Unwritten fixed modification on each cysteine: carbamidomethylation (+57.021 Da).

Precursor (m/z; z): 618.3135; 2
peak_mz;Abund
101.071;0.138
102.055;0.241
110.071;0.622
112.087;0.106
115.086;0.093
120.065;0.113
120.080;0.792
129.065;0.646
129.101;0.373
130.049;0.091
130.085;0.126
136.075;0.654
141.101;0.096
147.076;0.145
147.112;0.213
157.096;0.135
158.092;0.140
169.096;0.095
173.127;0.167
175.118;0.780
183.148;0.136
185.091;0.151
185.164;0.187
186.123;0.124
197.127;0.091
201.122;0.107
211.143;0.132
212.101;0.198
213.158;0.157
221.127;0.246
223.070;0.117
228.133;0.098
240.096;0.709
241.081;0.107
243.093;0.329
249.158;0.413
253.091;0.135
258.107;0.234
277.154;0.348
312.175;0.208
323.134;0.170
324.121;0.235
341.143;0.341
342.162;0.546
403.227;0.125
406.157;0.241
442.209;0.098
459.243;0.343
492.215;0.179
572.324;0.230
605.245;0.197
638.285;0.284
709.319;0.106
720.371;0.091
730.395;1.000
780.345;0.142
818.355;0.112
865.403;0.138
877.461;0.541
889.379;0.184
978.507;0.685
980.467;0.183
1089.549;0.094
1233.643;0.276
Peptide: EQTFGTLFHR (0.99)
Modified residues: none | Calculated mass: 1234.6095 Da | Precursor mass error: +2.4 ppm | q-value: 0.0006
Fragment annotation: 175.118 is y1 | 312.175 is y2 | 459.243 is y3 | 572.324 is y4 | 730.395 is y6 | 877.461 is y7 | 978.507 is y8 | 258.107 is b2 | 158.092 is y1-NH3 | 1089.549 is y9-NH3 | 240.096 is b2-H2O | 241.081 is b2-NH3 | 341.143 is b3-H2O | 102.055 is a1 | 101.071 is immonium Q | 110.071 is immonium H | 112.087 is immonium R-NH3 | 120.080 is immonium F

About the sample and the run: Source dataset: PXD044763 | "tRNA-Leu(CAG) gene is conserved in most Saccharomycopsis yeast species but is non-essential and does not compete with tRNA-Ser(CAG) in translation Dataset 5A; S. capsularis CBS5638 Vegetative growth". The sample was obtained from Saccharomycopsis capsularis. The peptides come from proteins digested with trypsin. Measured on Q Exactive. The peak lists were processed by MaxQuant, which moves fragments of known charge to their 1+ m/z.